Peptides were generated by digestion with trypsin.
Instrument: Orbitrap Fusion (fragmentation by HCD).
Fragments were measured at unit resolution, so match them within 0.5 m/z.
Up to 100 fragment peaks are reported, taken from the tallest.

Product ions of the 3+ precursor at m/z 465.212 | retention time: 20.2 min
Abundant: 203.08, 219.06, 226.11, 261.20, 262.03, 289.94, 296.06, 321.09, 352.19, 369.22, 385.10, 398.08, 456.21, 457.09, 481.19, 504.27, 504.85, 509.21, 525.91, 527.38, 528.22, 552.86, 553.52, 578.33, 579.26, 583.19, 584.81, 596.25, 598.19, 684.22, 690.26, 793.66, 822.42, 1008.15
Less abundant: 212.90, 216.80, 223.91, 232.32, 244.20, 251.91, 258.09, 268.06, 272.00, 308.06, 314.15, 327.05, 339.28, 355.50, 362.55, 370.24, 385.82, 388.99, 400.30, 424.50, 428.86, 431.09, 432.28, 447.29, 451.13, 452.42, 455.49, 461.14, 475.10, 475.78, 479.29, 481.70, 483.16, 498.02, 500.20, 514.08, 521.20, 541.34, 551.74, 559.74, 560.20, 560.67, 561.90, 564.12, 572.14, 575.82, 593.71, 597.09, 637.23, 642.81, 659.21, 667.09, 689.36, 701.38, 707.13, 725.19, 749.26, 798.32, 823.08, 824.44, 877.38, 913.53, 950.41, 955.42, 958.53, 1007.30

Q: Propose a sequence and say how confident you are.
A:
1) SDSPGKDEPGYNK [confident, 99%]

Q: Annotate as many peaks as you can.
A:
203.08	b2+
261.20	y2+
369.22	y10+++ or b4-H2O+
398.08	y11+++
475.78	y8++
481.19	y4+
504.27	y9++
552.86	y10++
578.33	y5+
596.25	y11++
822.42	y7+
950.41	y8+

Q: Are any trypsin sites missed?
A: 1, on the C-terminal side of K6.